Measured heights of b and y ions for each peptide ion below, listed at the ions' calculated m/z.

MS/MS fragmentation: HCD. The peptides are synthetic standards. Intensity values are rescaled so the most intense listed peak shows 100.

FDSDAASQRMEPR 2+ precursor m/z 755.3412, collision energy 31
175.119 / 10.0 y1+
263.103 / 7.0 b2+
272.172 / 100.0 y2+
350.135 / 1.0 b3+
401.214 / 2.0 y3+
452.227 / 1.0 y7++
465.162 / 3.0 b4+
487.745 / 2.0 y8++
523.264 / 58.0 y9++
532.255 / 4.0 y4+
536.199 / 1.0 b5+
580.777 / 1.0 y10++
624.294 / 89.0 y11++
681.807 / 2.0 y12++
688.356 / 1.0 y5+
978.428 / 2.0 b9+
1109.468 / 2.0 b10+
1238.511 / 47.0 b11+

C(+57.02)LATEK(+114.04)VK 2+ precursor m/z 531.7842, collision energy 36
147.113 / 15.0 y1+
274.122 / 29.0 b2+
345.159 / 22.0 b3+
488.319 / 20.0 y3+
617.362 / 15.0 y4+
718.409 / 40.0 y5+
789.446 / 100.0 y6+
902.531 / 8.0 y7+

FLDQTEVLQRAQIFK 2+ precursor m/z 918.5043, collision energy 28
147.113 / 20.0 y1+
261.160 / 40.0 b2+
294.181 / 100.0 y2+
407.265 / 40.0 y3+
715.375 / 40.0 b12++
730.915 / 80.0 y12++
762.462 / 40.0 y6+
788.428 / 80.0 y13++
890.521 / 40.0 y7+
1003.605 / 60.0 y8+
1102.673 / 40.0 y9+
1230.648 / 20.0 b10+
1231.716 / 40.0 y10+
1332.763 / 20.0 y11+
1429.743 / 40.0 b12+
1542.828 / 60.0 b13+

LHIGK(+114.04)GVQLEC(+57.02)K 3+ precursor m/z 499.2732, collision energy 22
147.113 / 8.0 y1+
251.150 / 65.0 b2+
307.143 / 21.0 y2+
332.200 / 20.0 b5++
339.168 / 23.0 y5++
360.711 / 5.0 b6++
364.234 / 24.0 b3+
388.702 / 6.0 y6++
410.245 / 74.0 b7++
421.256 / 4.0 b4+
436.186 / 20.0 y3+
474.275 / 45.0 b8++
530.817 / 11.0 b9++
538.282 / 7.0 y8++
549.270 / 59.0 y4+
566.793 / 45.0 y9++
595.338 / 16.0 b10++
623.335 / 100.0 y10++
663.394 / 13.0 b5+
675.353 / 7.0 b11++
677.329 / 92.0 y5+
691.864 / 24.0 y11++
720.415 / 11.0 b6+
776.397 / 6.0 y6+
819.484 / 18.0 b7+
833.419 / 21.0 y7+

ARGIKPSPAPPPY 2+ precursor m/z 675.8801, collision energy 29
228.146 / 2.0 b2+
279.134 / 13.0 y2+
376.187 / 46.0 y3+
398.251 / 2.0 b4+
404.245 / 4.0 b8++
439.764 / 2.0 b9++
473.239 / 99.0 y4+
488.290 / 19.0 b10++
526.346 / 8.0 b5+
536.817 / 23.0 b11++
585.343 / 4.0 b12++
623.399 / 2.0 b6+
641.329 / 2.0 y6+
710.431 / 3.0 b7+
807.484 / 3.0 b8+
825.414 / 3.0 y8+
878.521 / 100.0 b9+
975.573 / 20.0 b10+

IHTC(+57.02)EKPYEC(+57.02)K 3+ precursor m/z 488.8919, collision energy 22
251.150 / 29.0 b2+
307.143 / 12.0 y2+
348.655 / 19.0 y5++
352.198 / 3.0 b3+
385.187 / 5.0 b6++
412.702 / 2.0 y6++
433.713 / 2.0 b7++
436.186 / 1.0 y3+
477.223 / 4.0 y7++
512.229 / 2.0 b4+
515.245 / 1.0 b8++
557.239 / 6.0 y8++
579.766 / 13.0 b9++
599.249 / 4.0 y4+
607.763 / 100.0 y9++
641.271 / 11.0 b5+
659.781 / 4.0 b10++
676.292 / 23.0 y10++
696.302 / 21.0 y5+
769.366 / 5.0 b6+

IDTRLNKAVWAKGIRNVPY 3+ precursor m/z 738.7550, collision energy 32
182.081 / 20.0 y1+
229.118 / 6.7 b2+
279.134 / 100.0 y2+
378.202 / 13.3 y3+
421.248 / 3.3 b7++
456.767 / 16.7 b8++
473.777 / 6.7 y8++
506.301 / 10.0 b9++
509.296 / 6.7 y9++
599.351 / 6.7 b5+
602.335 / 16.7 y10++
634.859 / 13.3 b11++
648.346 / 16.7 y5+
698.907 / 10.0 b12++
713.394 / 6.7 b6+
727.417 / 6.7 b13++
761.430 / 10.0 y6+
818.452 / 60.0 y7+
912.526 / 13.3 b8+
919.031 / 10.0 b16++
946.547 / 40.0 y8+
968.566 / 30.0 b17++
1011.595 / 16.7 b9+
1017.584 / 33.3 y9+
1203.663 / 16.7 y10+
1302.732 / 6.7 y11+

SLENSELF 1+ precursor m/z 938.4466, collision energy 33
201.123 / 95.0 b2+
279.170 / 27.0 y2+
330.166 / 100.0 b3+
444.209 / 34.0 b4+
531.241 / 29.0 b5+
660.284 / 24.0 b6+

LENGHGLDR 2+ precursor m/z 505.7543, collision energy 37
175.119 / 93.0 y1+
243.134 / 31.0 b2+
290.146 / 17.0 y2+
299.159 / 44.0 y5++
327.670 / 10.0 y6++
384.691 / 29.0 y7++
449.212 / 11.0 y8++
460.251 / 100.0 y4+
597.310 / 27.0 y5+
654.332 / 56.0 y6+
768.375 / 67.0 y7+
897.417 / 24.0 y8+

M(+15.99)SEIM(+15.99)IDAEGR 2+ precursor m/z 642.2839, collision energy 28
175.119 / 6.0 y1+
232.140 / 27.0 y2+
235.075 / 73.0 b2+
361.183 / 12.0 y3+
364.117 / 70.0 b3+
404.187 / 7.0 y7++
432.220 / 33.0 y4+
460.729 / 12.0 y8++
477.201 / 23.0 b4+
525.250 / 1.0 y9++
547.247 / 69.0 y5+
624.237 / 14.0 b5+
660.331 / 67.0 y6+
737.321 / 6.0 b6+
807.367 / 100.0 y7+
852.348 / 2.0 b7+
920.451 / 65.0 y8+
1049.493 / 28.0 y9+
1052.427 / 2.0 b9+
1136.525 / 14.0 y10+

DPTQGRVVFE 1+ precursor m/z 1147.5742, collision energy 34
655.316 / 2.0 b6+
706.388 / 1.0 y6+
935.495 / 1.0 y8+
1000.521 / 1.0 b9+
1032.547 / 100.0 y9+